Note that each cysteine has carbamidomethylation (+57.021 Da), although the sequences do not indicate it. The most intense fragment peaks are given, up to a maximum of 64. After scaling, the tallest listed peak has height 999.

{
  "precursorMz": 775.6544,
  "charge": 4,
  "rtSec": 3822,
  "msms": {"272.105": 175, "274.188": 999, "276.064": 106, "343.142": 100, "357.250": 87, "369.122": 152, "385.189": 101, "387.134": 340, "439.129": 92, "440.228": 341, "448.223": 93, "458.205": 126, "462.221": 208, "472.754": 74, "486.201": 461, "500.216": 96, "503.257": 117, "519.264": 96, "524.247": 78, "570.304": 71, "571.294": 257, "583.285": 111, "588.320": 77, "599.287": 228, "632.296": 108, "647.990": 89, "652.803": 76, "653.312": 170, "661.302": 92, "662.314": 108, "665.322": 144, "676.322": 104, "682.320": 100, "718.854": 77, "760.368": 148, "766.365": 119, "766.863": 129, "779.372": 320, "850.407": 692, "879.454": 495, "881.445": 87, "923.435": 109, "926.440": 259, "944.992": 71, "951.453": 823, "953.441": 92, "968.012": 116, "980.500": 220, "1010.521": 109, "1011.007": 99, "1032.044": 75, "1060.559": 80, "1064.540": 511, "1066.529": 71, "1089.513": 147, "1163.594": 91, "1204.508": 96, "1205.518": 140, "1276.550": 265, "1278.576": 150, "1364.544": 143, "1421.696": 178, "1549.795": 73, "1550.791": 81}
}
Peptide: ALSDHHVYLEGTLLKPNMVTPGHACPIK at M+1 (prob. 80%)
Measured neutral mass: 3098.588 Da (M+1 peak)
Identified fragments:
  879.454 y8
  440.228 y8(2+)
  571.294 y5-NH3
  980.500 y9
  462.221 b8(2+)
  1421.696 y13
  653.312 b12-H2O(2+)
  760.368 b7
  583.285 b10(2+)
  1010.521 b18(2+)
  923.435 b8
  662.314 b12(2+)
  343.142 int PNM
  661.302 b6
  357.250 y3
  1550.791 b14 M+1
  524.247 b5
  718.854 b13(2+)
  588.320 y5
  1032.044 y19(2+)
  1549.795 b14
  944.992 b17(2+)

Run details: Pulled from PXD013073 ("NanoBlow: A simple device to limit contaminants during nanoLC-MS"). The sample was taken from Mus musculus. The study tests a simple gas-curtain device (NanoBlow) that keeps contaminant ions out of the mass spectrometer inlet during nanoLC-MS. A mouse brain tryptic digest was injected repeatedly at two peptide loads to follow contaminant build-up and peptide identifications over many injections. Whole mouse brain lysed in SDC, reduced/alkylated, trypsin digested, HLB-SPE cleanup; Easy-nLC 1000 with 7 cm C18-AQ column, 12 or 120 min gradients, Q Exactive positive mode, top-15 DDA HCD. Sample conditions: material: brain tryptic digest; dose: 100 ng peptide injected. Digestion enzyme: trypsin. Recorded with HCD fragmentation (instrument: Q Exactive).